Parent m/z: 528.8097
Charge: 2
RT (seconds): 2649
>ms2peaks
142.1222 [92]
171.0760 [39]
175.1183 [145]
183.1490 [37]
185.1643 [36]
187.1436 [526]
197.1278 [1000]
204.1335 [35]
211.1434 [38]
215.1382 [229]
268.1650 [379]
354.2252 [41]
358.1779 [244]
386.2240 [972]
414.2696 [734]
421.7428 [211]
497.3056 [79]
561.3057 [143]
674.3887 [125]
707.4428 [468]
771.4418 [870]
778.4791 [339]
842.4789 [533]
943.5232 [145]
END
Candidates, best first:
1) ITAPLM[Oxidation]PLGK (prob. 98%)
Modified residues: oxidation on M6 | Formula: C48H85N11O13S | Monoisotopic mass: 1055.6049 Da | Precursor error: -0.1 ppm | Intensity explained: 96% | Backbone bonds with an ion: 7 of 9 | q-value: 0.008 | From protein: Laminin subunit gamma-2 (LAMC2, Q13753) | Protein positions: 296-305
Peak assignments: y2 (204.1335) | y4 (414.2696) | y5 (561.3057) | y6 (674.3887) | y7 (771.4418) | y7^2+ (386.2240) | y8 (842.4789) | y8^2+ (421.7428) | y9 (943.5232) | b2 (215.1382) | y5-CH4SO (497.3056) | y7-CH4SO (707.4428) | y7-CH4SO^2+ (354.2252) | y8-CH4SO (778.4791) | b2-H2O (197.1278) | b3-H2O (268.1650) | a2 (187.1436) | internal-PL-CO (183.1490) | internal-PL (211.1434) | internal-PLM[Oxidation] (358.1779)

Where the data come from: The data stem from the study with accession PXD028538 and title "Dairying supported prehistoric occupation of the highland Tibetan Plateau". Organism(s): Homo sapiens. Conditions of this sample: extract: SP3 protein extraction, tryptic peptides. The proteins had been digested by trypsin. Measurements were performed with Q Exactive as the instrument.